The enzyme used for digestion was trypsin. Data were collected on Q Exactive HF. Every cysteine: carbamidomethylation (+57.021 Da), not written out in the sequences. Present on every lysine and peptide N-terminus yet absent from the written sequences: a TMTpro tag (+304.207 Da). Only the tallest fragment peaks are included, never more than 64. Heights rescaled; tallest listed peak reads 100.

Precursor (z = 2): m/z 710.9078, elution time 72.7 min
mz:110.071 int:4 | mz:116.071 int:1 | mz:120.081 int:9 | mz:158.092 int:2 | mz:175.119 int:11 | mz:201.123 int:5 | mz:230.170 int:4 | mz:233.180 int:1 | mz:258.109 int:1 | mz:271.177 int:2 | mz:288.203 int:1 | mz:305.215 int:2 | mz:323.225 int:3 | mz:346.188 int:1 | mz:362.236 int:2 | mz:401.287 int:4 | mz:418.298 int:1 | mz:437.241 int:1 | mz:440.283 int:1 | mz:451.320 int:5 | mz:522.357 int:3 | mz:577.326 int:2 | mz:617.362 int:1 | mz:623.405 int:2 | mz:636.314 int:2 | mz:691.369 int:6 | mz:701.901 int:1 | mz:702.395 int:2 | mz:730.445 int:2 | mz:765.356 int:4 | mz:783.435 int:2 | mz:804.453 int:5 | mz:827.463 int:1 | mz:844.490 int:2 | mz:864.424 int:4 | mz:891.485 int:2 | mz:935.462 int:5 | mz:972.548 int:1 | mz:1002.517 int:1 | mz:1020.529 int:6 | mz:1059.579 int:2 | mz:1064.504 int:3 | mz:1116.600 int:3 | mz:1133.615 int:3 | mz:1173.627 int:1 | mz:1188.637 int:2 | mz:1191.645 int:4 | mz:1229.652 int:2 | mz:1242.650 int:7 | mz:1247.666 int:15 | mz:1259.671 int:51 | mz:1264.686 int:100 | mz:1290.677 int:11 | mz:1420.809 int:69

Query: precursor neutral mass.
The calculation (m/z − 1.00728) × 2 returns 1419.801 Da.

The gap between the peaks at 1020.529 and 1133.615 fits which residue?
The step is 113.086; leucine or isoleucine (L/I) has residue mass 113.084 and matches it.

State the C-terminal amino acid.
Arginine, R.

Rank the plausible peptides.
GSQNLSELLR [0.99]

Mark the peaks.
{"158.092": "y1-NH3", "175.119": "y1", "271.177": "y2-NH3", "288.203": "y2", "305.215": "cleaved tag", "362.236": "b1", "401.287": "y3", "577.326": "b3", "617.362": "y5", "691.369": "b4", "701.901": "prec-H2O^2+", "702.395": "prec-NH3^2+", "730.445": "y6", "804.453": "b5", "827.463": "y7-NH3", "844.490": "y7", "891.485": "b6", "972.548": "y8", "1002.517": "b7-H2O", "1020.529": "b7", "1059.579": "y9", "1133.615": "b8", "1420.809": "prec"}

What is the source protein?
Signal-induced proliferation-associated 1 like 3 (Sipa1l3, F1LYG2), residues 228 to 237.

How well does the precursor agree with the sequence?
Theoretical m/z 710.9076; mass error +0.3 ppm.